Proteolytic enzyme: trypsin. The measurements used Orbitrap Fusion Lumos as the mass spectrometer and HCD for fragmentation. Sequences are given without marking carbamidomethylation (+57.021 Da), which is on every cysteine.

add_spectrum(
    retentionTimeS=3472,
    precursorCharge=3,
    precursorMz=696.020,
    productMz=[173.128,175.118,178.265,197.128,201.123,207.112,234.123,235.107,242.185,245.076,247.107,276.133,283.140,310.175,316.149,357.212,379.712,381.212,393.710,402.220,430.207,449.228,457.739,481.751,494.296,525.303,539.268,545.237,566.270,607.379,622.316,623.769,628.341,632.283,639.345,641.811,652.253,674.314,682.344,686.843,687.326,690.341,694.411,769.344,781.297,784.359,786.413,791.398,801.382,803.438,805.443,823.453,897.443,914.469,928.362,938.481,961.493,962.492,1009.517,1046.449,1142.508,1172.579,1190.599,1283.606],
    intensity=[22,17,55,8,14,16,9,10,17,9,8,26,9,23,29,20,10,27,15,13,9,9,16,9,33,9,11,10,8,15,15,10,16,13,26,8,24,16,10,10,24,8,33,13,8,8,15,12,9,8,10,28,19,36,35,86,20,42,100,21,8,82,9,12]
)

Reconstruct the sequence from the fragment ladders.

Taking the precursor at m/z 696.020 with its charge of 3+, we get a neutral mass of 2085.038 Da.

y series, C-terminal residue first, counted from water plus a proton (19.018):
y2 310.175: +291.157 = a mass that would fit K + Y
y3 381.212: +71.037 = A
y4 494.296: +113.084 = L/I
y5 607.379: +113.083 = L/I
y6 694.411: +87.032 = S
y7 823.453: +129.042 = E
y8 938.481: +115.028 = D
y9 1009.517: +71.036 = A
y10 1172.579: +163.062 = Y
Beyond the last y ion, up to the whole peptide (MH+): 913.47 = a gap of unknown composition

Series: b; read from: N-terminus; start: a proton (1.007):
b2 242.185: +241.178 = a mass that would fit K + L/I
b3 357.212: +115.027 = D
b5 525.303: +168.091 = a mass that would fit A + P
b6 639.345: +114.042 = N
b7 786.413: +147.068 = F
b8 914.469: +128.056 = Q

Reading, N- to C-terminus: <241.178>D<168.091>NFQYADESLLA<291.157> (unresolved stretches are given as masses). L = Leu or Ile.

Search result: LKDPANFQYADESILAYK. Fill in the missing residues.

LK weighs 241.179, for the gap of 241.178.
PA weighs 168.090, for the gap of 168.091.
YK weighs 291.158, for the gap of 291.157.
The whole peptide comes to 2085.042 Da, against 2085.038 measured.

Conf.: confident, 99%
Fragment ions: internal SI-CO at 173.128, internal SI at 201.123, internal YA-CO at 207.112, internal YA at 235.107, b2 at 242.185, internal DE at 245.076, internal FQ at 276.133, internal PAN at 283.140, y2 at 310.175, b3 at 357.212, y3 at 381.212, b7 2+ at 393.710, internal PANF at 430.207, b8-NH3 2+ at 449.228, b8 2+ at 457.739, y4 at 494.296, b5 at 525.303, b9 2+ at 539.268, b10-NH3 2+ at 566.270, y5 at 607.379, b6-NH3 at 622.316, b6 at 639.345, y11-H2O 2+ at 641.811, prec-NH3 3+ at 690.341, y6 at 694.411, b7 at 786.413, y7-H2O at 805.443, y7 at 823.453, b8-NH3 at 897.443, b8 at 914.469, y8 at 938.481, y9 at 1009.517, y10 at 1172.579, y11-NH3 at 1283.606